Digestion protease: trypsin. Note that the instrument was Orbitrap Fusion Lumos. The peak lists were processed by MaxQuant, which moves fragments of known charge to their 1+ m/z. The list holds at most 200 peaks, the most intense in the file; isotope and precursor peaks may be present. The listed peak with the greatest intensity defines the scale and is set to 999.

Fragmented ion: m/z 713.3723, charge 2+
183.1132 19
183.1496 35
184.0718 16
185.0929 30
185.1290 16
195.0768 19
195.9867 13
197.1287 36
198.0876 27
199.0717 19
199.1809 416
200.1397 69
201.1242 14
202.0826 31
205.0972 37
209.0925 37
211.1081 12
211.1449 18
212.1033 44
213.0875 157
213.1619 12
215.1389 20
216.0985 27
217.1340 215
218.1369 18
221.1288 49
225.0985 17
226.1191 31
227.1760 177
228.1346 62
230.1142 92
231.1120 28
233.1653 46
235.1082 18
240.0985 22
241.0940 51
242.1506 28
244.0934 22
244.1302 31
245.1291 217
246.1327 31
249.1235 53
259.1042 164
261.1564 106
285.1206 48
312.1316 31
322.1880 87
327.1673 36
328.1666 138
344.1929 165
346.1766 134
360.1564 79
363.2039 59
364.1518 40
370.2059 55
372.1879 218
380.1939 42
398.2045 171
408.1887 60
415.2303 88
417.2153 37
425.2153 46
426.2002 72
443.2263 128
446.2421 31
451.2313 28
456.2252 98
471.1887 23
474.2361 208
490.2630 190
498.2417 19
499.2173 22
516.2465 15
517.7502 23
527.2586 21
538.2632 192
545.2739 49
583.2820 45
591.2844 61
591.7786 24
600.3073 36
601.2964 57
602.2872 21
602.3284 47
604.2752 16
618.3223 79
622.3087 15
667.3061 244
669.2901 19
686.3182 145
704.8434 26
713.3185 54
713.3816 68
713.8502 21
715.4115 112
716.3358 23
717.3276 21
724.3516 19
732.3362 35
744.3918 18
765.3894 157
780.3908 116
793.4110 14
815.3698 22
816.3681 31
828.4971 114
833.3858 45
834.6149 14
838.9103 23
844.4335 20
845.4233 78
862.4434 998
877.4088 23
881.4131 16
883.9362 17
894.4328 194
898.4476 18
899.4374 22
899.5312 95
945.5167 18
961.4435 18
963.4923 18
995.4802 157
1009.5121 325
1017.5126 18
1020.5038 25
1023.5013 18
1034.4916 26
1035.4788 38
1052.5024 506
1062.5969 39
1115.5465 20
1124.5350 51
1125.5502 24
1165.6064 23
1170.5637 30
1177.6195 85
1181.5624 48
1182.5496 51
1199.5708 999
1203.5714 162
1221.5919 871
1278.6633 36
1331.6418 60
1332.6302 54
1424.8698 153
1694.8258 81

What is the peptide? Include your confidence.
LIFGTNLESEFR (confident, 99%)

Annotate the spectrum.
322.1880: y2+ +FR
451.2313: y3+ +E
538.2632: y4+ +S
667.3061: y5+ +E
780.3908: y6+ +L
894.4328: y7+ +N
995.4802: y8+ +T
498.2417: y8++
1052.5024: y9+ +G
1199.5708: y10+ +F
227.1760: b2+ +LI
877.4088: y7-NH3+
1034.4916: y9-H2O+
1035.4788: y9-NH3+
517.7502: y9-H2O++
1181.5624: y10-H2O+
1182.5496: y10-NH3+
591.2844: y10-H2O++
591.7786: y10-NH3++
199.1809: a2+
364.1518: int(SEF)

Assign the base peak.
m/z 1199.5708 is labelled y10+, which refers to the last 10 residues (FGTNLESEFR), charge 1+.

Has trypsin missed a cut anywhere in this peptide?
No.